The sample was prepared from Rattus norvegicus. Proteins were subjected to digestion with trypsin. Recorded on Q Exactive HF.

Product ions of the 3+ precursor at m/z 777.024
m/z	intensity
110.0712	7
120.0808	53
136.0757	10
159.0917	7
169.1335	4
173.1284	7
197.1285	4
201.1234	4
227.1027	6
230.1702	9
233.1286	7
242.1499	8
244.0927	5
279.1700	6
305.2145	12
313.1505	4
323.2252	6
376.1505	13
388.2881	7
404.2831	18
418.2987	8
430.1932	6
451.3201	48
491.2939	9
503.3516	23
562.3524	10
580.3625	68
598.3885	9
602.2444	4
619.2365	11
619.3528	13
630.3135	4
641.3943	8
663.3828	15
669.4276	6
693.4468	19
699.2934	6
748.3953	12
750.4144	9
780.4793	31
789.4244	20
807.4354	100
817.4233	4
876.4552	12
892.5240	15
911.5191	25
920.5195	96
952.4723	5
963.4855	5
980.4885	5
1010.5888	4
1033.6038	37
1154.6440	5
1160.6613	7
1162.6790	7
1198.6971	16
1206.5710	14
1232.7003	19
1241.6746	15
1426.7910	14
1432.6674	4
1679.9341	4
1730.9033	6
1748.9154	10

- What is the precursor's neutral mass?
  2328.050 Da. Working: subtract the proton mass 1.00728 from the m/z, then multiply by 3.

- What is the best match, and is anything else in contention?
  (tmtpro)-WQEQSQDPEPYDAGDFL [0.99]

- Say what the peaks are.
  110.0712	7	?
120.0808	53	imm F
136.0757	10	imm Y
159.0917	7	imm W
169.1335	4	?
173.1284	7	?
197.1285	4	?
201.1234	4	?
227.1027	6	?
230.1702	9	?
233.1286	7	?
242.1499	8	?
244.0927	5	?
279.1700	6	y2+
305.2145	12	intact tag
313.1505	4	?
323.2252	6	?
376.1505	13	?
388.2881	7	?
404.2831	18	?
418.2987	8	?
430.1932	6	?
451.3201	48	?
491.2939	9	b1+
503.3516	23	?
562.3524	10	?
580.3625	68	?
598.3885	9	?
602.2444	4	?
619.2365	11	?
619.3528	13	b2+
630.3135	4	?
641.3943	8	?
663.3828	15	?
669.4276	6	?
693.4468	19	?
699.2934	6	?
748.3953	12	b3+
750.4144	9	?
780.4793	31	?
789.4244	20	?
807.4354	100	?
817.4233	4	?
876.4552	12	b4+
892.5240	15	?
911.5191	25	?
920.5195	96	?
952.4723	5	?
963.4855	5	b5+
980.4885	5	?
1010.5888	4	?
1033.6038	37	?
1154.6440	5	?
1160.6613	7	?
1162.6790	7	?
1198.6971	16	?
1206.5710	14	b7+
1232.7003	19	?
1241.6746	15	?
1426.7910	14	?
1432.6674	4	b9+
1679.9341	4	?
1730.9033	6	?
1748.9154	10	?

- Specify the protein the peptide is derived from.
  Paladin (Pald1, D3ZCT5), residues 841 to 857.

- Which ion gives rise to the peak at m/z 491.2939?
  Ion: b1+. m/z: 491.2939. Corresponds to the first residue (W), charge 1+.

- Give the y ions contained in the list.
  y2.

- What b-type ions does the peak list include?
  b1, b2, b3, b4, b5, b7 and b9.